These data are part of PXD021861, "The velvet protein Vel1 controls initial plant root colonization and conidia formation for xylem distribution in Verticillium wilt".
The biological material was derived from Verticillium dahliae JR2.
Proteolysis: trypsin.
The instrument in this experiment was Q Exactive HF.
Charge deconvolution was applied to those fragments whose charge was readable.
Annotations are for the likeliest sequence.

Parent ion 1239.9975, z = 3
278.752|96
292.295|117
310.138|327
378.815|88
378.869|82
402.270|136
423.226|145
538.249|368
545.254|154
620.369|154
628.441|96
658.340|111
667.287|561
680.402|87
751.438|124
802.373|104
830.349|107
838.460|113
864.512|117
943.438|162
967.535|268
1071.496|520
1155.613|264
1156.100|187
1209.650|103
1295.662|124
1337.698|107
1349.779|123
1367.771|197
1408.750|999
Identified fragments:
- y4, 402.270
- y6 +LL, 628.441
- y12^2, 620.369
- y13 +Q, 1367.771
- y21^2, 1155.613
- b5, 658.340
- b8 +PLV, 967.535
- b10 +LE, 1209.650
- b12 +QA, 1408.750
- y13-H2O, 1349.779
- int PPD, 310.138
- int PPDID, 538.249
- int PPDIDE, 667.287
Best match: IPNFWPLVLEQAPPDIDEYIQPQDSALLLAALK
Probability: 0.90
Chemical formula: C175H269N39O50 | Theoretical neutral mass: 3716.9706 Da | Precursor error: +0.0 ppm | Bonds covered: 8 of 32